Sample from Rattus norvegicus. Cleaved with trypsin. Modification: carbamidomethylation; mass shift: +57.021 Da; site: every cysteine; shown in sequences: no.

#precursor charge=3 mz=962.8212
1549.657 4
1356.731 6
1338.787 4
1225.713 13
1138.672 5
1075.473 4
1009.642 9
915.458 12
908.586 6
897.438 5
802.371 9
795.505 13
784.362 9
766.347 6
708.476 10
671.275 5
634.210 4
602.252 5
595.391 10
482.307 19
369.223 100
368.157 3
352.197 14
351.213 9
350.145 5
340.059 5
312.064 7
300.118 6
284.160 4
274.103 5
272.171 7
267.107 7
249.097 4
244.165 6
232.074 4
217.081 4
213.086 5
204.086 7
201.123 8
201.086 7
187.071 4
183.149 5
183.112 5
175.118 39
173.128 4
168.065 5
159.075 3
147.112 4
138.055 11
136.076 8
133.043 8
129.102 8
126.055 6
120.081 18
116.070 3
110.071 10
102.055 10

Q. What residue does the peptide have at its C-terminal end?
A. Arginine (R).

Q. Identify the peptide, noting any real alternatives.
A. EHTFSSLLCASDAELSETLSLLLPPR
Estimated probability: 99%

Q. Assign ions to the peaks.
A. y1 +R (175.12), y2 +P (272.17), y3 +P (369.22), y4 +L (482.31), y5 +L (595.39), y6 +L (708.48), y7 +S (795.51), y8 +L (908.59), y9 +T (1009.64), y10 +E (1138.67), y11 +S (1225.71), y12 +L (1338.79), b2 +EH (267.11), b3 +T (368.16), b5 +FS (602.25), b7 +SL (802.37), b8 +L (915.46), b9 +C (1075.47), y3-H2O (351.21), y3-NH3 (352.20), b2-H2O (249.10), b3-H2O (350.15), b6-H2O (671.28), b7-H2O (784.36), b8-H2O (897.44), a1 (102.06), internal-AS (159.08), internal-SL-CO (173.13), internal-SL-H2O (183.11), internal-DA (187.07), internal-AE (201.09), internal-SL (201.12), internal-SE (217.08), internal-CA (232.07), internal-ASD (274.10), immonium H (110.07), immonium F (120.08), immonium C(cam) (133.04)

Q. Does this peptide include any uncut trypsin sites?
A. Count: 0.

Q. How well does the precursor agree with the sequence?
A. Since the calculated m/z is 962.8233, the error works out to -2.2 ppm.

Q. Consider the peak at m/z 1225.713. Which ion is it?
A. The peak at m/z 1225.713 belongs to y11, i.e. the last 11 residues (SETLSLLLPPR), charge 1+.